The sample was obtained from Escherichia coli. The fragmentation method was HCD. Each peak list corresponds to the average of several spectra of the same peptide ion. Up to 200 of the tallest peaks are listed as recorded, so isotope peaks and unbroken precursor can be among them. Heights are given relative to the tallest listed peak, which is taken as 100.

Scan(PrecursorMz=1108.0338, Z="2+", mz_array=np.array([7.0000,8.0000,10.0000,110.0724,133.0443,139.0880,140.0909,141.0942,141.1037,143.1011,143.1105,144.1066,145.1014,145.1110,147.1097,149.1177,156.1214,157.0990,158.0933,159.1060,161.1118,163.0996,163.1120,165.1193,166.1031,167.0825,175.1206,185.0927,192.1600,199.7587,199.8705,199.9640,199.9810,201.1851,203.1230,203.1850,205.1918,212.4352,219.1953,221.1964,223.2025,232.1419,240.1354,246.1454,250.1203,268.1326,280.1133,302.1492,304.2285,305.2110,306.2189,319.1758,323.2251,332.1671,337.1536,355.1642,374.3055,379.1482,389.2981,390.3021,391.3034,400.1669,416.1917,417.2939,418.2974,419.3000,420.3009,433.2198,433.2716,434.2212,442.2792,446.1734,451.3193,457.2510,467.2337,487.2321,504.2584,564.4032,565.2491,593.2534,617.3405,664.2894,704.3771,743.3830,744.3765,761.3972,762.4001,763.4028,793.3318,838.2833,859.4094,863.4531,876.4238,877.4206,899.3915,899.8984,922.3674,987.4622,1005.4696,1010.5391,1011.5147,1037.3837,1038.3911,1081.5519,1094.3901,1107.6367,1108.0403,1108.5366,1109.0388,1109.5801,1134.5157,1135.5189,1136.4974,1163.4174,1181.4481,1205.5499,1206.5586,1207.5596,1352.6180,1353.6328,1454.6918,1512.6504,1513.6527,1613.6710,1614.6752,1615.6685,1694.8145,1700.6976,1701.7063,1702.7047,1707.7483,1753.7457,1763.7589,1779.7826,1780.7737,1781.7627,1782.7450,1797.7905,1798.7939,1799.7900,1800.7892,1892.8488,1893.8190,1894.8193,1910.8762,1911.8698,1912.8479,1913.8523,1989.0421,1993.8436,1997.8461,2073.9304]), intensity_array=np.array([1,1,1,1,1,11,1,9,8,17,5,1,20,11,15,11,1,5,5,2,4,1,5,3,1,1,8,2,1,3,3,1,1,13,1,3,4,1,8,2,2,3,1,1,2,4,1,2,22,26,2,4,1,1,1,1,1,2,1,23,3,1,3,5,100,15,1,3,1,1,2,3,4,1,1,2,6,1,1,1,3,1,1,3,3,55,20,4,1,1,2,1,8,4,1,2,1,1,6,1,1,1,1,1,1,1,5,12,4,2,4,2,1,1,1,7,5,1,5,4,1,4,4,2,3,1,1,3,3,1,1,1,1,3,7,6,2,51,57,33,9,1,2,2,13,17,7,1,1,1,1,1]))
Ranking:
- (itraq8)-LPSTC(cam)FAEEDGSIANSGR, 0.99
PTMs: an iTRAQ 8-plex tag on the N-terminus and carbamidomethylation on C5 | Matched intensity: 65% | Protein match: Formate dehydrogenase, nitrate-inducible, major subunit (fdnG, P24183) | Protein's organism: Escherichia coli
Matched peaks: 133.04: imm C(cam) | 157.10: internal PS-CO | 158.09: y1-NH3 | 167.08: internal PS-H2O | 175.12: y1 | 185.09: internal PS | 232.14: y2 | 302.15: y3-NH3 | 305.21: tag ion | 306.22: tag ion M+1 | 319.18: y3 | 379.15: internal C(cam)FA | 390.30: a1 | 391.30: a1 M+1 | 416.19: y4-NH3 | 418.30: b1 | 419.30: b1 M+1 | 420.30: b1 M+2 | 433.22: y4 | 434.22: y4 M+1 | 446.17: internal PSTC(cam) | 487.23: y5-NH3 | 504.26: y5 | 593.25: internal PSTC(cam)F | 617.34: y6 | 664.29: internal PSTC(cam)FA | 704.38: y7 | 743.38: y8-H2O | 744.38: y8-NH3 | 761.40: y8 | 762.40: y8 M+1 | 763.40: y8 M+2 | 876.42: y9 | 877.42: y9 M+1 | 899.39: y17++ | 987.46: y10-H2O | 1005.47: y10 | 1010.54: b6 | 1108.04: precursor++ | 1108.54: precursor++ M+1 | 1109.04: precursor++ M+2 | 1134.52: y11 | 1135.52: y11 M+1 | 1205.55: y12 | 1206.56: y12 M+1 | 1207.56: y12 M+2 | 1352.62: y13 | 1353.63: y13 M+1 | 1454.69: b10 | 1512.65: y14 | 1513.65: y14 M+1 | 1779.78: y17-H2O | 1780.77: y17-NH3 | 1781.76: y17-NH3 M+1 | 1782.75: y17-NH3 M+2 | 1797.79: y17 | 1798.79: y17 M+1 | 1799.79: y17 M+2 | 1800.79: y17 M+3